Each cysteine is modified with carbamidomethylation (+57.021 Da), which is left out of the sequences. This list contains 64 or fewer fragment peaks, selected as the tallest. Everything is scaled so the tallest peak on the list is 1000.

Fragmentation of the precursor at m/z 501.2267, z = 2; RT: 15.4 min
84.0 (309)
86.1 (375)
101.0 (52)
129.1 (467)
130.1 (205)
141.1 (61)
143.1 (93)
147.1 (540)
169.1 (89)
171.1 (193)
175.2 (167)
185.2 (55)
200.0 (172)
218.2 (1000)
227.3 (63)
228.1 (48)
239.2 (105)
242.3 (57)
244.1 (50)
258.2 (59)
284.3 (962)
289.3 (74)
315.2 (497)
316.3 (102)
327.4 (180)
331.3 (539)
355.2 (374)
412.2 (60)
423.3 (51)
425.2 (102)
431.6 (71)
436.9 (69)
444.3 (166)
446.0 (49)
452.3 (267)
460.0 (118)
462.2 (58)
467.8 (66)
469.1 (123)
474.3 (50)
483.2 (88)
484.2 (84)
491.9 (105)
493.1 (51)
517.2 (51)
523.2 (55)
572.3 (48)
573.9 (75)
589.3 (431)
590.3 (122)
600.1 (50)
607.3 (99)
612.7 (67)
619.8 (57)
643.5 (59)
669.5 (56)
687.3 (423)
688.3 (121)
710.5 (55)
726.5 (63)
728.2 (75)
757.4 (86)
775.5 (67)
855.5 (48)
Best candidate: QM[+15.9949]NEQHAK
How sure: very high
Other contenders: none in contention
Formula: C39H64N14O15S; Monoisotopic mass: 1000.4396 Da; Backbone bonds with an ion: 5 of 7; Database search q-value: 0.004; Residues whose order the peaks leave open: Q1-M2, N3-E4
Peak annotations: y1 at 147.1 | y2 at 218.2 | y3 at 355.2 | y4 at 483.2 | y4^2 at 242.3 | y6 at 726.5 | y1-18 at 129.1 | y2-18 at 200.0 | b2-18 at 258.2 | a1 at 101.0

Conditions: The proteins had been digested by trypsin. The mass spectrometer used for acquisition was Orbitrap Eclipse. Fragment tolerance: 0.5 m/z.